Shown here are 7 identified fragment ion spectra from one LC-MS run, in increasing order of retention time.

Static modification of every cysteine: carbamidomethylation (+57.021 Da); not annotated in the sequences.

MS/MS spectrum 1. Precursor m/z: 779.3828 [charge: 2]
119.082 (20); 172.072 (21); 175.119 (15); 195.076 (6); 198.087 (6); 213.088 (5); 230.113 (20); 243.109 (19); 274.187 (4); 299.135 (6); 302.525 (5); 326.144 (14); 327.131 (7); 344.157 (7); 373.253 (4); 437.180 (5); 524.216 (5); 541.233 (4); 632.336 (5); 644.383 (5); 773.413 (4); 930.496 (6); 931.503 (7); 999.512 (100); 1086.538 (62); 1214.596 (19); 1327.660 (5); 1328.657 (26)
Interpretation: GNATQSPEEAAEVVR
Est. probability: 0.99
Chemical formula: C63H104N20O26
Theoretical neutral mass: 1556.7431 Da
Observed mass: 1556.751 Da
Stretches of unproven order: G1-N2, P7-E8, E9-E12
Peaks accounted for: b2 172.072, y1 175.119, TQ internal 230.113, b3 243.109, y2 274.187, b4-H2O 326.144, b4-NH3 327.131, b4 344.157, y3 373.253, b6-H2O 541.233, y7 773.413, y9 999.512, y10 1086.538, y11 1214.596

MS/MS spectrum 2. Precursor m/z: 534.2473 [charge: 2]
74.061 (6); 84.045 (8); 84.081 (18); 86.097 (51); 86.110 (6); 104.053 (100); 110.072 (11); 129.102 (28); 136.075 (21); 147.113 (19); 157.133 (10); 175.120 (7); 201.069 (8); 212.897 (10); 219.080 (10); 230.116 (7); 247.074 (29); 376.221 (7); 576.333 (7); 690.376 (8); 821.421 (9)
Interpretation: MDMNSLTQK
Est. probability: 0.99
Chemical formula: C42H74N12O16S2
Theoretical neutral mass: 1066.4787 Da
Observed mass: 1066.480 Da
Stretches of unproven order: M1-D2, S5-L6, T7-Q8
Peaks accounted for: imm. T 74.061, imm. Q-NH3 84.045, imm. K-NH3 84.081, imm. L/I 86.097, imm. M 104.053, y1-H2O 129.102, y1 147.113, a2 219.080, TQ internal 230.116, b2 247.074, y3 376.221, y5 576.333, y6 690.376, y7 821.421

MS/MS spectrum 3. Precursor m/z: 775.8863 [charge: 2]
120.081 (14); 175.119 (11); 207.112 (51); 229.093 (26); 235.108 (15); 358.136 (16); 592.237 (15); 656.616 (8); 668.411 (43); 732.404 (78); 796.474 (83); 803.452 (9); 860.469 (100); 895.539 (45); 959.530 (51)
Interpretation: SFNNEVGAPVTM[Oxidation]LR
Est. probability: 0.90
Chemical formula: C66H107N19O22S
Theoretical neutral mass: 1549.7559 Da
Observed mass: 1549.758 Da
Stretches of unproven order: S1-F2, N3-E5, P9-L13
Peaks accounted for: imm. F 120.081, y1 175.119, a2 207.112, NN internal 229.093, b2 235.108, NNE internal 358.136, b5 592.237, y6-CH4SO 668.411, y6 732.404, y7 803.452, y8 860.469, y9-CH4SO 895.539, y9 959.530

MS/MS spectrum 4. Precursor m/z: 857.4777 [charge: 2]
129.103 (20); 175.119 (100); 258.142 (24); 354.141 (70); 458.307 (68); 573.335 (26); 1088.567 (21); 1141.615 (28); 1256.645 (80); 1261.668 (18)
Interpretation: SAVIVRGETIDDVLAR
Est. probability: 0.90
Chemical formula: C73H128N22O25
Theoretical neutral mass: 1712.9421 Da
Observed mass: 1712.941 Da
Stretches of unproven order: S1-V3, I4-R6, G7-D11, V13-A15
Peaks accounted for: y1 175.119, b3 258.142, y4 458.307, y5 573.335, y10 1088.567, b11 1141.615, b12 1256.645

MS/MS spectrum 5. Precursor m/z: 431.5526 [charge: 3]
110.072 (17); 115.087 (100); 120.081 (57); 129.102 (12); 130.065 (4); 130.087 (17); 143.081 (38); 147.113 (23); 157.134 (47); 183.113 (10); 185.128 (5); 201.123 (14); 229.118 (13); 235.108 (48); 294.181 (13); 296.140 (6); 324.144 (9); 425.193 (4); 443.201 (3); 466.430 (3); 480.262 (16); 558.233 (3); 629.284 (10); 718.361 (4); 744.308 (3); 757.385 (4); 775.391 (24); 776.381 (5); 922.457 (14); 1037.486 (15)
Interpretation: AAIDFGTHWFK
Est. probability: 0.99
Chemical formula: C63H85N15O15
Theoretical neutral mass: 1291.6350 Da
Observed mass: 1291.636 Da
Stretches of unproven order: T7-H8
Peaks accounted for: imm. H 110.072, a2 115.087, imm. F 120.081, y1-H2O 129.102, y1-NH3 130.087, b2 143.081, y1 147.113, AI-CO internal 157.134, AI internal 185.128, ID-CO internal 201.123, ID internal 229.118, y2 294.181, HW internal 324.144, THW internal 425.193, FGTH internal 443.201, y3 480.262, y5 718.361, y6-H2O 757.385, y6 775.391, y7 922.457, y8 1037.486

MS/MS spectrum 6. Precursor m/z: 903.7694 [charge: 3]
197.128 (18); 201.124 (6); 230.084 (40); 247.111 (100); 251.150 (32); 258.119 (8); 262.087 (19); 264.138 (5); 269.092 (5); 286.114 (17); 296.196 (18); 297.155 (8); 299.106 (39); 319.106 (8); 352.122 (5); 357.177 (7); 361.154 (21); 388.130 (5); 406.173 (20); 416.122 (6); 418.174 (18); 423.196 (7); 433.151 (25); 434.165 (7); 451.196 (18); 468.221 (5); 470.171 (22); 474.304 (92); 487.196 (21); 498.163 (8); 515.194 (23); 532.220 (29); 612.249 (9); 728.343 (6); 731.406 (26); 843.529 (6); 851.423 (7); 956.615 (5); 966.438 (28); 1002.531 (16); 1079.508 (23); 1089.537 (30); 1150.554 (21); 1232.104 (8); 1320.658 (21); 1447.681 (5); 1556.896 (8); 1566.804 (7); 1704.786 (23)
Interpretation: VM[Oxidation]NGNPVVFFQDVEDRDAADSLVR
Est. probability: 0.90
Chemical formula: C116H181N33O40S
Theoretical neutral mass: 2708.2864 Da
Observed mass: 2708.286 Da
Stretches of unproven order: V1-M2, P6-V7, V8-D15, R16-D17, A18-D20, S21-R24
Peaks accounted for: PV internal 197.128, SL internal 201.124, b2 247.111, M[Oxidation]N internal 262.087, NGN internal 286.114, PVV internal 296.196, b3-CH4SO 297.155, M[Oxidation]NG internal 319.106, b3 361.154, b4 418.174, M[Oxidation]NGN internal 433.151, b5-CH4SO 468.221, y4 474.304, b5-NH3 515.194, b5 532.220, b6-NH3 612.249, b7 728.343, y7 731.406, y9 1002.531, y19^2 1089.537, y22^2 1232.104

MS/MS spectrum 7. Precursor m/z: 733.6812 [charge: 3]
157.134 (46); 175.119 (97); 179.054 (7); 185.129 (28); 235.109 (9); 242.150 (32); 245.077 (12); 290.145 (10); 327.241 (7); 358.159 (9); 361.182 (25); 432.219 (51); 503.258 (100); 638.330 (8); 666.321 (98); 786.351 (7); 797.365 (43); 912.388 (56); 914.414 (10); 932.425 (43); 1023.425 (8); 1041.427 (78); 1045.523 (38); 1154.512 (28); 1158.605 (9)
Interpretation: ALGLADDFELIEDMYAAADR
Est. probability: 0.99
Chemical formula: C96H147N23O34S
Theoretical neutral mass: 2198.0201 Da
Observed mass: 2198.022 Da
Stretches of unproven order: A1-L2, L4-E9
Peaks accounted for: a2 157.134, y1 175.119, b2 185.129, YA internal 235.109, b3 242.150, ED internal 245.077, y2 290.145, IED internal 358.159, y3 361.182, y4 432.219, y5 503.258, y6 666.321, y7 797.365, y8 912.388, b9-H2O 914.414, b9 932.425, y9-H2O 1023.425, y9 1041.427, b10 1045.523, y10 1154.512, b11 1158.605

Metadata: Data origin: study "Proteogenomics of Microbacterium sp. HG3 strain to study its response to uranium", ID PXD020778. Sample: Microbacterium sp. Recorded for this sample: strain: HG3. The protease here was trypsin. The data come from Q Exactive HF.